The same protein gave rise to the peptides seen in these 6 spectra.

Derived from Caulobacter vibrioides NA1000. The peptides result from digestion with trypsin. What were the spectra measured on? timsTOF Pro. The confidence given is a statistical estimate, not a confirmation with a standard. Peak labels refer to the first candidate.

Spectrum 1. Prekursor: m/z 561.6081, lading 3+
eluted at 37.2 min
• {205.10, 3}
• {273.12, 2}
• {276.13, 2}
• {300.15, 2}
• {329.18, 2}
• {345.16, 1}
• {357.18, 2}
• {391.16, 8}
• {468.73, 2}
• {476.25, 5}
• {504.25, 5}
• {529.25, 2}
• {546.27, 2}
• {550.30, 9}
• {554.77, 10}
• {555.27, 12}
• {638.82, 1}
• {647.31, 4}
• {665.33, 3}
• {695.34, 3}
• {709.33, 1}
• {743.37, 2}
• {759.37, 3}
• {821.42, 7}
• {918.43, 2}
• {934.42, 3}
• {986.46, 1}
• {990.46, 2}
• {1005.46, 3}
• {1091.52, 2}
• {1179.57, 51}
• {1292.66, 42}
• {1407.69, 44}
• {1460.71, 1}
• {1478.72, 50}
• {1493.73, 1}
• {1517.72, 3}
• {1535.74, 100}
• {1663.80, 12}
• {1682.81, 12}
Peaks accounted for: 550.30: y4, 665.33: y5, 821.42: y6, 468.73: y7²⁺, 554.77: y9²⁺, 1179.57: y10, 1292.66: y11, 1407.69: y12, 1478.72: y13, 1535.74: y14, 205.10: b2, 276.13: b3, 391.16: b4, 504.25: b5, 273.12: y2-NH3, 647.31: y5-H2O, 990.46: y8-NH3, 1091.52: y9-NH3, 695.34: y12-H2O²⁺, 1460.71: y13-H2O, 1517.72: y14-H2O, 759.37: y14-H2O²⁺, 476.25: a5, 1682.81: p, 300.15: ADL internal, 555.27: y9²⁺ 13C
Top candidate: FGADLATADRDIFDR
P(correct): 99%

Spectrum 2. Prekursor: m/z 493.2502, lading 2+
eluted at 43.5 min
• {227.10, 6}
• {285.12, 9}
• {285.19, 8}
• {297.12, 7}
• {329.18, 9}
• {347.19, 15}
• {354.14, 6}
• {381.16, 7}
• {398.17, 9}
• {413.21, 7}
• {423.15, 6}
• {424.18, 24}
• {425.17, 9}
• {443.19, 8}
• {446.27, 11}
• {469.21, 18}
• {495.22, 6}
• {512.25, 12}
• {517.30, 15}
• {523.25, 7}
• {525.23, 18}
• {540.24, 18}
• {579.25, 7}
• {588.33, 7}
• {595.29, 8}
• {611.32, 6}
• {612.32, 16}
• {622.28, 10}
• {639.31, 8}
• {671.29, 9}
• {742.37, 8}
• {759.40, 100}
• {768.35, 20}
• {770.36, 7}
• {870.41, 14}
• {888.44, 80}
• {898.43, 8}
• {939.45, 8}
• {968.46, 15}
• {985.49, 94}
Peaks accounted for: 347.19: y3, 517.30: y5, 588.33: y6, 759.40: y8, 888.44: y9, 227.10: b2, 398.17: b4, 469.21: b5, 540.24: b6, 639.31: b7, 768.35: b8, 329.18: y3-H2O, 742.37: y8-NH3, 622.28: b7-NH3, 985.49: p
Top candidate: PEGNAAVEAK
P(correct): 99%

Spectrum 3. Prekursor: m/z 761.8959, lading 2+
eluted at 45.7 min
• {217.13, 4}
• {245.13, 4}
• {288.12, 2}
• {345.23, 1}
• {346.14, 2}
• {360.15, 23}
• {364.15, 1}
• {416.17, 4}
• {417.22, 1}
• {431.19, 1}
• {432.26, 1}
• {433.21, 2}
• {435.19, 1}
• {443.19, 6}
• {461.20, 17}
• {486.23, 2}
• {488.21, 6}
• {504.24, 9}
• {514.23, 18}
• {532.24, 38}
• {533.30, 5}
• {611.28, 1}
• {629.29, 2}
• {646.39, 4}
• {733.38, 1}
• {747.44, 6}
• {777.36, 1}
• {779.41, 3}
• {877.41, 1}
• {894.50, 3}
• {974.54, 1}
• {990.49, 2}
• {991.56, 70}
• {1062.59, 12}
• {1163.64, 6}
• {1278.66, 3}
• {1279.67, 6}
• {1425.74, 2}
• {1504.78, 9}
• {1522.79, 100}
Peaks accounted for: 345.23: y3, 432.26: y4, 533.30: y5, 646.39: y6, 747.44: y7, 894.50: y8, 991.56: y9, 1062.59: y10, 1163.64: y11, 1278.66: y12, 1425.74: y13, 245.13: b2, 360.15: b3, 461.20: b4, 532.24: b5, 629.29: b6, 877.41: b8, 990.49: b9, 443.19: b4-H2O, 514.23: b5-H2O, 611.28: b6-H2O, 217.13: a2, 433.21: a4, 504.24: a5, 1522.79: p, 346.14: FDT-H2O internal, 364.15: FDT internal, 417.22: TAPF internal, 435.19: FDTA internal
Top candidate: PFDTAPFTITSGIR
P(correct): 99%

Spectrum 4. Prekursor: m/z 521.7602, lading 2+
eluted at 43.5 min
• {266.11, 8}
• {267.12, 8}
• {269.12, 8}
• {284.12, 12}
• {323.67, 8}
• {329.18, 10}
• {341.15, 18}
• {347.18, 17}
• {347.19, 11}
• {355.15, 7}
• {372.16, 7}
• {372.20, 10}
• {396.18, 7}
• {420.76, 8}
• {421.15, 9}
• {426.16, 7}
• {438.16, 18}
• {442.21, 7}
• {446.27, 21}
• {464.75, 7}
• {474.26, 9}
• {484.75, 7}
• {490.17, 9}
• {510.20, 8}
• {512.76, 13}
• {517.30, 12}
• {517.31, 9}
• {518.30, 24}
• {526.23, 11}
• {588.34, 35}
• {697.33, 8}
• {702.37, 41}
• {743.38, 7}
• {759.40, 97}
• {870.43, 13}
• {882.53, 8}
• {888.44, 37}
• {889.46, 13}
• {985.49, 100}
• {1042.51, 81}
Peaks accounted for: 347.19: y3, 446.27: y4, 517.30: y5, 588.34: y6, 702.37: y7, 759.40: y8, 888.44: y9, 985.49: y10, 284.12: b3, 341.15: b4, 526.23: b6, 329.18: y3-H2O, 870.43: y9-H2O, 266.11: b3-H2O, 438.16: b5-NH3, 512.76: p-H2O²⁺, 1042.51: p
Top candidate: GPEGNAAVEAK
P(correct): 99%

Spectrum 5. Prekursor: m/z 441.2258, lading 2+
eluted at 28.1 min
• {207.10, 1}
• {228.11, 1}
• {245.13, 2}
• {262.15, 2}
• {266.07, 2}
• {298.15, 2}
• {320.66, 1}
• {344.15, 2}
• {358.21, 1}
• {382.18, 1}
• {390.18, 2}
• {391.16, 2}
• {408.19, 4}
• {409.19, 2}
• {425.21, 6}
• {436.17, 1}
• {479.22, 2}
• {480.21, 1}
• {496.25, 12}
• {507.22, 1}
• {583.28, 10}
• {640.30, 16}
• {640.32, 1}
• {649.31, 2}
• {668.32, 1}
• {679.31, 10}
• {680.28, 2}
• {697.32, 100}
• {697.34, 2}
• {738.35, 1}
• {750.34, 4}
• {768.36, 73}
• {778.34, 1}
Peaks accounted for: 262.15: y2, 425.21: y3, 496.25: y4, 583.28: y5, 640.30: y6, 320.66: y6²⁺, 697.32: y7, 768.36: y8, 245.13: y2-NH3, 408.19: y3-NH3, 479.22: y4-NH3
Top candidate: IAGGSAYSR
P(correct): 99%

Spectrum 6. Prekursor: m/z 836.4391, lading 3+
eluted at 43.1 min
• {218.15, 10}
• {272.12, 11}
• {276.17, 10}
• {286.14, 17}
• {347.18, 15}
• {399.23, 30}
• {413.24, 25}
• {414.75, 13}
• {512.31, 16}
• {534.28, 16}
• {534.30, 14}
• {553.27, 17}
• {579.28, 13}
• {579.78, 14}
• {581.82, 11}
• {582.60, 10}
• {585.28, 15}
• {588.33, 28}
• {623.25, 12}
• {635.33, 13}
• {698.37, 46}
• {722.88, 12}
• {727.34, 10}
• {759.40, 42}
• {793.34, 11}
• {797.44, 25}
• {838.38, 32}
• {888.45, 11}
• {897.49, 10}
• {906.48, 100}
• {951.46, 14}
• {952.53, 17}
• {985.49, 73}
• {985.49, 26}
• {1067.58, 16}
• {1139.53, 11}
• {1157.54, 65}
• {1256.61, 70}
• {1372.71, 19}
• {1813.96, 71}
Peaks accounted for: 218.15: y2, 588.33: y6, 759.40: y8, 888.45: y9, 985.49: y10, 1157.54: y12, 579.28: y12²⁺, 1256.61: y13, 286.14: b3, 399.23: b4, 512.31: b5, 698.37: b7, 797.44: b8, 1067.58: b11, 1139.53: y12-H2O, 413.24: GELI internal
Top candidate: VGELIGEVVNGLAVN(+0.98)GPEGNAAVEAK
P(correct): 98%

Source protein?
Serine hydroxymethyltransferase (glyA, Q9A8J6).

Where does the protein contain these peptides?
FGADLATADRDIFDR (11-25), IAGGSAYSR (179-187), PFDTAPFTITSGIR (356-369), VGELIGEVVNGLAVNGPEGNAAVEAK (388-413), GPEGNAAVEAK (403-413), PEGNAAVEAK (404-413).

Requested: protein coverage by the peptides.
64 of its 429 residues (15%).